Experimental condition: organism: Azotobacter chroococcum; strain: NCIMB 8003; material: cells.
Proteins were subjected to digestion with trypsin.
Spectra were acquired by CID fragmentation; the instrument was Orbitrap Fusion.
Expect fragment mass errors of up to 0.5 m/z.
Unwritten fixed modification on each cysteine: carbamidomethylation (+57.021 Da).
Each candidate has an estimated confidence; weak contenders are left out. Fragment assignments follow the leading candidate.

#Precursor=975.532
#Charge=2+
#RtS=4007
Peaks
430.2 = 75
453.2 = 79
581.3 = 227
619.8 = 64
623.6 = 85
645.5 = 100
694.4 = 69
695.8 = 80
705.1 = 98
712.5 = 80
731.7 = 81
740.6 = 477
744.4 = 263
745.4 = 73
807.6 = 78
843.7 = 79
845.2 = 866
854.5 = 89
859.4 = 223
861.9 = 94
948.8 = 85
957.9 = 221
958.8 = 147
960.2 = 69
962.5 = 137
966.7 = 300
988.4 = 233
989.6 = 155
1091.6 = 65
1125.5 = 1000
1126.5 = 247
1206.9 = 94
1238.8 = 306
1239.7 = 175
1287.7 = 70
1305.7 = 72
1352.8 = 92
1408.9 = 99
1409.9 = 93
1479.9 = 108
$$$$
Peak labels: {"y4": 430.2, "y6 +NT": 645.5, "y7 +V": 744.4, "y8 +D": 859.4, "y9 +E": 988.4, "y10 +H": 1125.5, "y11 +L": 1238.8, "y11^2+": 619.8, "y13 +GL": 1408.9, "y13^2+": 705.1, "y14 +A": 1479.9, "y14^2+": 740.6, "y16^2+ +LD": 854.5, "b7": 712.5, "b9 +LH": 962.5, "b10 +E": 1091.6, "b11 +D": 1206.9, "b12 +V": 1305.7, "y14-H2O^2+": 731.7, "b4-H2O": 453.2, "b6-H2O": 581.3, "b7-H2O": 694.4, "b8-H2O": 807.6, "b12-H2O": 1287.7, "prec-H2O^2+": 966.7, "y7 M+1": 745.4, "y10 M+1": 1126.5, "y11 M+1": 1239.7, "y13 M+1": 1409.9}
Call: ELLDAGLLHEDVNTVVGR
How sure: tentative
Not ruled out: ELIDAGLLHEDVNTVVGR [tentative]
Leucine and isoleucine cannot be told apart here.
Measured neutral mass: 1949.049 Da